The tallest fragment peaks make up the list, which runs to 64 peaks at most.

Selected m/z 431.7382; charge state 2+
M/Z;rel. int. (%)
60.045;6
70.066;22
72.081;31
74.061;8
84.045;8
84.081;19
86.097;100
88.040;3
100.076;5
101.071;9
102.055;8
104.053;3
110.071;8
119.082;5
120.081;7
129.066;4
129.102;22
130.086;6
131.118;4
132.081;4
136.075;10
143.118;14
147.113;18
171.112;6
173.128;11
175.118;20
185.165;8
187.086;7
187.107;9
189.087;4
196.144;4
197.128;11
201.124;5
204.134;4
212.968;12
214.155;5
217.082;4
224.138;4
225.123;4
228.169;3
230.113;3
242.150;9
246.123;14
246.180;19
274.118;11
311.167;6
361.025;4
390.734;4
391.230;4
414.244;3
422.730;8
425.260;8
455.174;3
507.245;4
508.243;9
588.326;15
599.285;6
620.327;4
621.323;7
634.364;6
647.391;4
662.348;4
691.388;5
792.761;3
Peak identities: 147.113 is y1 | 246.180 is y2 | 508.243 is y4 | 621.323 is y5 | 311.167 is y5^2 | 242.150 is b2 | 129.102 is y1-18 | 130.086 is y1-17 | 228.169 is y2-18 | 224.138 is b2-18 | 225.123 is b2-17 | 599.285 is b5-18 | 101.071 is a1 | 214.155 is a2 | 422.730 is p-18^2 | 72.081 is imm V | 84.045 is imm Q-17 | 84.081 is imm K-17 | 86.097 is imm L/I | 88.040 is imm D | 104.053 is imm M
Proposed sequence: QLIM(ox)DVK - very high, 98%
Formula: C37H67N9O12S
Calculated monoisotopic mass: 861.4630 Da
Share of listed intensity explained: 50%
Cleavages seen: 4 of 6
Organism: Bos taurus
Neutral mass: 861.462 Da
Stretches of unproven order: Q1-L2, M4-D5

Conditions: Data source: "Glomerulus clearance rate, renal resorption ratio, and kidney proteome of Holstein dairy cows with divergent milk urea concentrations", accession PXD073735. The origin of the sample is Bos taurus. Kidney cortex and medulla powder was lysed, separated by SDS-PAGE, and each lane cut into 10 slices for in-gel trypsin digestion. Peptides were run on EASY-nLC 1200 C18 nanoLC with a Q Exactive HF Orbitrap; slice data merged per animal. The sample: strain: German Holstein; material: kidney cortex and medulla; medium: total mixed ration, 15% crude protein. Proteolytic enzyme: trypsin. Measured on Q Exactive HF.